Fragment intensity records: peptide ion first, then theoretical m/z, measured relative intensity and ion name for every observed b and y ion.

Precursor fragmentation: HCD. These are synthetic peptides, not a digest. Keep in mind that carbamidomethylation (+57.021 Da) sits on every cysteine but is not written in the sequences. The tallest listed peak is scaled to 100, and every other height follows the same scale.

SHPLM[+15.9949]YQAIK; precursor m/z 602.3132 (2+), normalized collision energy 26
147.113 Th / 4 "y1"
225.098 Th / 100 "b2"
260.197 Th / 2 "y2"
322.151 Th / 1 "b3"
331.234 Th / 1 "y3"
435.235 Th / 1 "b4"
437.200 Th / 1 "b7(2+)"
459.293 Th / 1 "y4"
472.718 Th / 3 "b8(2+)"
490.268 Th / 20 "y8(2+)"
529.260 Th / 1 "b9(2+)"
558.797 Th / 4 "y9(2+)"
582.270 Th / 1 "b5"
622.356 Th / 2 "y5"
745.334 Th / 1 "b6"
769.391 Th / 3 "y6"
873.392 Th / 1 "b7"
882.475 Th / 3 "y7"
944.429 Th / 4 "b8"
979.528 Th / 100 "y8"
1057.514 Th / 3 "b9"

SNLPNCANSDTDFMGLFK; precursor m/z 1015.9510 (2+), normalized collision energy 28
147.113 Th / 2 "y1"
202.082 Th / 23 "b2"
294.181 Th / 8 "y2"
315.166 Th / 6 "b3"
407.265 Th / 2 "y3"
464.287 Th / 8 "y4"
526.262 Th / 1 "b5"
595.327 Th / 4 "y5"
686.293 Th / 2 "b6"
742.396 Th / 6 "y6"
753.324 Th / 1 "y13(2+)"
757.330 Th / 3 "b7"
810.345 Th / 2 "y14(2+)"
857.423 Th / 3 "y7"
858.871 Th / 100 "y15(2+)"
871.373 Th / 1 "b8"
915.413 Th / 23 "y16(2+)"
958.470 Th / 5 "y8"
1073.497 Th / 5 "y9"
1160.529 Th / 10 "y10"
1274.572 Th / 13 "y11"
1289.506 Th / 1 "b12"
1345.609 Th / 9 "y12"
1505.640 Th / 5 "y13"
1619.683 Th / 2 "y14"
1716.736 Th / 7 "y15"

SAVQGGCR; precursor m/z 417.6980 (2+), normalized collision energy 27
159.076 Th / 39 "b2"
175.119 Th / 24 "y1"
258.145 Th / 15 "b3"
289.129 Th / 13 "y5(2+)"
338.663 Th / 22 "y6(2+)"
392.171 Th / 8 "y3"
449.193 Th / 100 "y4"
577.251 Th / 99 "y5"
676.320 Th / 32 "y6"